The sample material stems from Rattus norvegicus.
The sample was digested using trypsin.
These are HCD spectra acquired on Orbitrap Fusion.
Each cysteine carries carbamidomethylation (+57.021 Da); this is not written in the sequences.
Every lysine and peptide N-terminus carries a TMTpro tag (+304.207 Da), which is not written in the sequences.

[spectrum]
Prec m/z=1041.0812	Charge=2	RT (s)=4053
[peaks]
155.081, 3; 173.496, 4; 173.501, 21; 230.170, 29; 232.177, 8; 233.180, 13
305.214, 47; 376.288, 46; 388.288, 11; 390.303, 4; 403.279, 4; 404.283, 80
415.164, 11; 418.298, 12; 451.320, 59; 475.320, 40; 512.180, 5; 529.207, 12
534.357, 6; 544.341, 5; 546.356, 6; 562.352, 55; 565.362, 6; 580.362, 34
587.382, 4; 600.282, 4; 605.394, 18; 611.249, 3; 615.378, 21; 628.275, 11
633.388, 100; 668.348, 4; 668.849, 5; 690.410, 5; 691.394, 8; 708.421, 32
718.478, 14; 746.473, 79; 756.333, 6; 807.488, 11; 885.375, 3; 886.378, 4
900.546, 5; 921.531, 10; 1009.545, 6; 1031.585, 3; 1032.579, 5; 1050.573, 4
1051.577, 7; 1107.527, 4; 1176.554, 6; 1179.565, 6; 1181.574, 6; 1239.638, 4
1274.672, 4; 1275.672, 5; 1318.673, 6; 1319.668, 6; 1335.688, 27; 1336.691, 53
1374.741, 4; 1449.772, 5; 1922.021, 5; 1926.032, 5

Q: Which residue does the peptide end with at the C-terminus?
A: Lysine (K).

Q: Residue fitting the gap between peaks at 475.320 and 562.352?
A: The step is 87.032; serine (S) has residue mass 87.032 and matches it.

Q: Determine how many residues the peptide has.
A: It has 14 residues.

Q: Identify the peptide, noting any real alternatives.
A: VASALPGMENVQEK (confident)

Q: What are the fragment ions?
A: 633.388 -> b4, 404.283 -> b1, 746.473 -> b5, 451.320 -> y1, 562.352 -> b3, 305.214 -> tag ion, 376.288 -> a1, 475.320 -> b2, 580.362 -> y2, 708.421 -> y3, 1335.688 -> y9, 615.378 -> b4-H2O, 605.394 -> a4, 718.478 -> a5, 529.207 -> internal-PGMEN, 415.164 -> internal-PGME, 807.488 -> y4, 628.275 -> internal-PGMENV, 921.531 -> y5, 691.394 -> y3-NH3, 1319.668 -> y9-NH3+i, 1318.673 -> y9-NH3, 534.357 -> a3, 668.849 -> y9^2+i, 690.410 -> y3-H2O, 544.341 -> b3-H2O, 1275.672 -> b10+i, 900.546 -> b7, 668.348 -> y9^2, 1050.573 -> y6, 1274.672 -> b10, 155.081 -> internal-PG, 1031.585 -> b8

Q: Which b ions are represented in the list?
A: b1, b2, b3, b4, b5, b7, b8 and b10.

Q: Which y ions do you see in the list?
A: y1, y2, y3, y4, y5, y6 and y9.

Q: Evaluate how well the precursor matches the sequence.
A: The calculated m/z is 1041.0815, so the error is -0.3 ppm.

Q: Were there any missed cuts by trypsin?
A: No.